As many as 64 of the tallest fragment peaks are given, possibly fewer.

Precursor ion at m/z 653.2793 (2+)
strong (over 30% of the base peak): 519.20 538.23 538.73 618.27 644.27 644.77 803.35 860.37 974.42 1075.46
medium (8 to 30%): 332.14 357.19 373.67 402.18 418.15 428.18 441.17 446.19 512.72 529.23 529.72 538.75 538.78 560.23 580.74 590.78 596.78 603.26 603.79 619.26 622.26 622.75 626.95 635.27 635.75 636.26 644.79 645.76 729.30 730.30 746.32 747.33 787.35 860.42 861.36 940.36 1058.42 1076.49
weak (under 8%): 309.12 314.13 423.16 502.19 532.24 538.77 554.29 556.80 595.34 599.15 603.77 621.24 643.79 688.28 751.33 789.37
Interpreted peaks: 418.15 = y2 +Y[+79.9663]R | 519.20 = y3 +T | 618.27 = y4 +V | 746.32 = y5 +Q | 373.67 = y5(2+) | 803.35 = y6 +G | 402.18 = y6(2+) | 860.37 = y7 +G | 974.42 = y8 +N | 1075.46 = y9 +T | 538.23 = y9(2+) | 332.14 = b3 +TET | 446.19 = b4 +N | 560.23 = b6 +GG | 688.28 = b7 +Q | 787.35 = b8 +V | 729.30 = y5-NH3 | 1058.42 = y9-NH3 | 529.23 = y9-H2O(2+) | 529.72 = y9-NH3(2+) | 314.13 = b3-H2O | 428.18 = b4-H2O | 644.27 = parent-H2O(2+) | 644.77 = parent-NH3(2+) | 538.73 = y9(2+)+i
Likeliest peptide: TETNGGQVTY[+79.9663]R (firm, 99%)
Monoisotopic mass: 1304.5398 Da
Precursor error: +3.2 ppm
Intensity explained: 69%
Bond coverage: 8 of 10
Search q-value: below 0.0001
Protein match: Upstream stimulatory factor 2 (USF2, Q15853)
Position in protein: 70-80
Residues whose order the peaks leave open: T1-E2, Y10-R11

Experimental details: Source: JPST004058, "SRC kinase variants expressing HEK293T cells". Sample species: Homo sapiens. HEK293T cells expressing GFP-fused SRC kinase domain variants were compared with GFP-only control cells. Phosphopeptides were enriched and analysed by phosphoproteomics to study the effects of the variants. Sample conditions: strain: HEK293T; material: cell lysate; extract: TiO2 phosphopeptide enrichment. Proteolytic enzyme: trypsin.